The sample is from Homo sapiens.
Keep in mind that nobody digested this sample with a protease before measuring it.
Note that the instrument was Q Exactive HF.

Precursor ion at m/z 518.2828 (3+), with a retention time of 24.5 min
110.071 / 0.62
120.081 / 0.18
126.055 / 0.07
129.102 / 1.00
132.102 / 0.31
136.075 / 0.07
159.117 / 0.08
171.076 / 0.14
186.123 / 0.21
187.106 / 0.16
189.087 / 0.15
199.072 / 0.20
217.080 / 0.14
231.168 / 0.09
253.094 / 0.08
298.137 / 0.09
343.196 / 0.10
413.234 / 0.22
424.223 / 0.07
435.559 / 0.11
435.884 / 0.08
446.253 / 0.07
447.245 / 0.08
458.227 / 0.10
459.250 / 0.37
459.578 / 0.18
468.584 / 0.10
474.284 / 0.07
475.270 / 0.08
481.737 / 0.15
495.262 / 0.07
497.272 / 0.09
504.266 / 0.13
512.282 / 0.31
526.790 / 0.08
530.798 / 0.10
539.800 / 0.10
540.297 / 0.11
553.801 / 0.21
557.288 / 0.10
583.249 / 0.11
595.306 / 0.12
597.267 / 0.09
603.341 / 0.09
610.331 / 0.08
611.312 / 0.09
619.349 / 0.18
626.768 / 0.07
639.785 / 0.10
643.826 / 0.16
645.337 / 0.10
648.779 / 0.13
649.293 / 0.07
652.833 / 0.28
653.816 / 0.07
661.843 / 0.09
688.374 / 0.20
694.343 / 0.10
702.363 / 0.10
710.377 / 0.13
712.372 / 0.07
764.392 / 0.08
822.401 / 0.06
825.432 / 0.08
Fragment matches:
| m/z | ion |
|---|---|
| 132.102 | y1 +L |
| 231.168 | y2 +V |
| 474.284 | y4 +KD |
| 688.374 | y6 +DV |
| 825.432 | y7 +H |
| 413.234 | y7 2+ |
| 526.790 | y10 2+ +GAV |
| 619.349 | y12 2+ +GK |
| 446.253 | y13 3+ +V |
| 475.270 | y14 3+ +S |
| 217.080 | b2 +ES |
| 661.843 | b13 2+ |
| 199.072 | b2-H2O |
| 298.137 | b3-H2O |
| 611.312 | b7-H2O |
| 710.377 | b8-H2O |
| 424.223 | b9-H2O 2+ |
| 481.737 | b10-H2O 2+ |
| 652.833 | b13-H2O 2+ |
| 702.363 | b14-H2O 2+ |
| 189.087 | a2 |
| 512.282 | parent-H2O 3+ |
| 343.196 | internal DVK |
| 110.071 | immonium H |
Top hit: ESVGKGAVHDVKDVL - 0.99
Molecular formula: C67H113N19O23 | Theoretical neutral mass: 1551.8257 Da | Share of listed intensity explained: 42% | Bonds covered: 9 of 14 | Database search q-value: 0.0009 | Precursor neutral mass: 1551.827 Da | Order not fixed by the main ion series: G4-K5, G6-V8, D10-V11, K12-D13